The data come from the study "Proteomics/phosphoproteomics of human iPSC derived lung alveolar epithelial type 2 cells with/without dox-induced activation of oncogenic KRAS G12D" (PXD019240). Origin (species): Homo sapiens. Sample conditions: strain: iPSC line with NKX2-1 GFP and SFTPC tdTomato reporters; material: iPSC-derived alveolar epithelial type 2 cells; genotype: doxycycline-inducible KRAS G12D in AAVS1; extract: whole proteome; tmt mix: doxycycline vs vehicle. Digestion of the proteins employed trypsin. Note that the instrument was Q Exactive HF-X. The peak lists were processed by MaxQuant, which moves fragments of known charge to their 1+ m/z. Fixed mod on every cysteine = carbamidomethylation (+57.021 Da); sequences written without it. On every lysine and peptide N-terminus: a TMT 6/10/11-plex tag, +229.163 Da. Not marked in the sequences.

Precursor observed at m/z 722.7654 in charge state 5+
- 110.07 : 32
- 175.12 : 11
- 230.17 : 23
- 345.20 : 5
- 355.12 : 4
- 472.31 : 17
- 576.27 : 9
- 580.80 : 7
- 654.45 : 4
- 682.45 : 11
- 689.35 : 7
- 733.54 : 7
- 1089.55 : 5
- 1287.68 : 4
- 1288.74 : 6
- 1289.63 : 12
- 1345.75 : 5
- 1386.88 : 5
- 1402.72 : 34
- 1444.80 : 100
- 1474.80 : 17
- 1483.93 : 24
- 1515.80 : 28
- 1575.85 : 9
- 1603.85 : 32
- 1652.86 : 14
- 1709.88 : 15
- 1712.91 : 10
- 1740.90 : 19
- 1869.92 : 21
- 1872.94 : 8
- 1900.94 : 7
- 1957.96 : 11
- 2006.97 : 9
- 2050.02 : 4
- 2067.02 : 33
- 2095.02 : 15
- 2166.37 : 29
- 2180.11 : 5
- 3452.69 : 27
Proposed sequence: DACIIEKGEEHCGHLIEAHKECMR
Est. probability: 0.99
Modified residues: only the fixed ones | Chemical formula: C143[13C]12H252N41[15N]3O46S4 | Bonds covered: 16 of 23 | Protein: Cytochrome c oxidase copper chaperone (COX17, Q14061) | Position in protein: 34-57 | Protein's organism: Homo sapiens | Observed mass: 3608.791 Da | Order not fixed by the main ion series: A2-C3, I5-K7, H19-M23
Explained peaks: y9 1402.72; a14 2067.02; b10 1603.85; immonium H 110.07; y10 1515.80; whole tag 230.17; y13 1869.92; b11 1740.90; b9 1474.80; b14 2095.02; y12 1709.88; y11 1652.86; y8 1289.63; b13 1957.96; y1 175.12; a11 1712.91; b3 576.27; a10 1575.85; y14 2006.97; a12 1872.94; b4 689.35; b12 1900.94; y7++ 580.80; b7 1288.74; y6 1089.55; b8 1345.75; b1 345.20; int HCG 355.12